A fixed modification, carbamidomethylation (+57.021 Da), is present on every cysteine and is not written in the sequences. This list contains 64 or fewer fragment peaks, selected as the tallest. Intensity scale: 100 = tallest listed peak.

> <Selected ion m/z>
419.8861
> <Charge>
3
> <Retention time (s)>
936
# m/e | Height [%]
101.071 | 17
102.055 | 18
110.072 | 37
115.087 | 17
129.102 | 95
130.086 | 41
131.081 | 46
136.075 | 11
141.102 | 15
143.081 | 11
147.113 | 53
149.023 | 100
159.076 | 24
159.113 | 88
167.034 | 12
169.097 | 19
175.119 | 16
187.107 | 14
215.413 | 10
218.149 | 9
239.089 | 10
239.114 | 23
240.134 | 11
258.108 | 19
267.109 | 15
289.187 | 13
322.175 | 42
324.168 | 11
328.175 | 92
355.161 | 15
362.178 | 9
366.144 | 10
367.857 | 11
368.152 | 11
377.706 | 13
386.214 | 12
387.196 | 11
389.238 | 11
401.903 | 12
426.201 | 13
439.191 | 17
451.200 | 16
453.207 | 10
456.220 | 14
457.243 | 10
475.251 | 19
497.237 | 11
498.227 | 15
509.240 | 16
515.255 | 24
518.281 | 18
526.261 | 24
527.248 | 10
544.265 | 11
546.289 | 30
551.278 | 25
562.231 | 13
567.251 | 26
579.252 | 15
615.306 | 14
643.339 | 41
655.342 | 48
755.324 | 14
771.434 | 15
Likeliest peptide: KKEPGDQEGAAK (very high, 99%)
Elemental formula: C52H88N16O20 | Mass error: +0.3 ppm | Intensity explained: 29% | Bonds covered: 6 of 11 | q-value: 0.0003 | Organism: Homo sapiens | Order not shown by the fragments: E3-D6, E8-G9
Assigned peaks: 101.071: Imm-Q, 102.055: Imm-E, 129.102: b(2)²⁺, 130.086: y(1)-NH3, 147.113: y(1), 218.149: y(2), 258.108: EGA internal, 289.187: y(3), 328.175: b(6)²⁺, 457.243: y(5)-H2O, 475.251: y(5), 655.342: b(6)
Probably mixed in: THEAQIQEM(+15.99)R (3+), giving 175.119: y(1), 239.114: b(2), 439.191: b(4), 451.200: y(3), 567.251: b(5), 579.252: y(4)

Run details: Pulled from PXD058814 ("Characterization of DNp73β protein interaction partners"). Sample: Homo sapiens. The sample: strain: Saos-2; material: cells; extract: co-immunoprecipitate. Digested with trypsin. MS/MS on Q Exactive HF, fragmentation by HCD.